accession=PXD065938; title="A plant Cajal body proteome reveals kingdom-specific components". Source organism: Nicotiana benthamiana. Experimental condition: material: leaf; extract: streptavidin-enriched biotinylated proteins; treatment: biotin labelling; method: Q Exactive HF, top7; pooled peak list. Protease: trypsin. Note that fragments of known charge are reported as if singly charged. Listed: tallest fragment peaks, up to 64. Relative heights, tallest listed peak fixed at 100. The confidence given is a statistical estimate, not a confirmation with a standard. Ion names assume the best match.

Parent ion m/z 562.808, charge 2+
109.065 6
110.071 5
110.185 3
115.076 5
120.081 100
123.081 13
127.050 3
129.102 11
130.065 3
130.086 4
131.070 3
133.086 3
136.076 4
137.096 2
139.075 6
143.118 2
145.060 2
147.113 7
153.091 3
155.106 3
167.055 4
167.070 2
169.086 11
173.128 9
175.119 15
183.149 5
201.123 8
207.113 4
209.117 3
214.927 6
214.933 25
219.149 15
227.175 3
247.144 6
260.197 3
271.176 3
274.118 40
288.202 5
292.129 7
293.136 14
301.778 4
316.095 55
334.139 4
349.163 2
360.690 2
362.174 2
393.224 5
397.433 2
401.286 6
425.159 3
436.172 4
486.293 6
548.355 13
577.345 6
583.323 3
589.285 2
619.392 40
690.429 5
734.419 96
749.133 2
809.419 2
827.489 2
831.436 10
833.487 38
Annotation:
y1+: 175.119
y2+: 288.202
y3+: 401.286
y4+: 548.355
y5+: 619.392
y6+: 734.419
y7+: 833.487
b2+: 145.060
b3+: 292.129
y2-NH3+: 271.176
b2-H2O+: 127.050
b3-H2O+: 274.118
internal FV-CO: 219.149
internal LL: 227.175
internal FV: 247.144
internal DAF: 334.139
imm F: 120.081
Top candidate: GSFVDAFLLR - high, 99%
Modified residues: none | Cleavages seen: 8 of 9 | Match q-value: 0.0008 | Stretches of unproven order: G1-S2